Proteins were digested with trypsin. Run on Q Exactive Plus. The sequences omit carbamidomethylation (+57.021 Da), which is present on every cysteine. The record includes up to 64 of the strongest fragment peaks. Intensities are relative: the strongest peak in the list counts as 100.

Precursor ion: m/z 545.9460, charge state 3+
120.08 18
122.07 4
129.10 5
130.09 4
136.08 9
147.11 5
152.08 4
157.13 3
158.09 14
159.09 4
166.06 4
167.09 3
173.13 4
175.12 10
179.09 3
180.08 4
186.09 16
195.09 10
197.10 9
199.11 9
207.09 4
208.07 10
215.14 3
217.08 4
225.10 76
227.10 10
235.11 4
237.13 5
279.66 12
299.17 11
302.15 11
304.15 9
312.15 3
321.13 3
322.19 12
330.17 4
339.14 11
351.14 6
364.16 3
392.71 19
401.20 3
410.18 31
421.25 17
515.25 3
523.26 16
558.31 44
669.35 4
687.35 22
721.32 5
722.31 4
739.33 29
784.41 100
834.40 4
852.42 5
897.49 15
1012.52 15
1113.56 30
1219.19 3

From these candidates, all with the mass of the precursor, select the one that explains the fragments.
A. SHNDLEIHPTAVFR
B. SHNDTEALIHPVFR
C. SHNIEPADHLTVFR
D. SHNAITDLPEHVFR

The answer is SHNAITDLPEHVFR, option D. b and y ions matched: 5 for A, 5 for B, 5 for C and 17 for D.

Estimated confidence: 0.99
Fragment matches: 120.08 = imm F | 158.09 = y_1-NH3 | 175.12 = y_1 | 186.09 = int NA | 197.10 = a_2 | 199.11 = int PE-CO | 207.09 = b_2-H2O | 215.14 = int IT | 217.08 = int TD | 225.10 = b_2 | 227.10 = int PE | 237.13 = int HV | 279.66 = y_4++ | 299.17 = int NAI | 312.15 = int ITD-H2O | 321.13 = b_3-H2O | 322.19 = y_2 | 330.17 = int ITD | 339.14 = b_3 | 364.16 = int PEH | 392.71 = y_6++ | 401.20 = int AITD | 410.18 = b_4 | 421.25 = y_3 | 523.26 = b_5 | 558.31 = y_4 | 669.35 = y_5-H2O | 687.35 = y_5 | 721.32 = b_7-H2O | 722.31 = b_7-NH3 | 739.33 = b_7 | 784.41 = y_6 | 834.40 = b_8-H2O | 852.42 = b_8 | 897.49 = y_7 | 1012.52 = y_8 | 1113.56 = y_9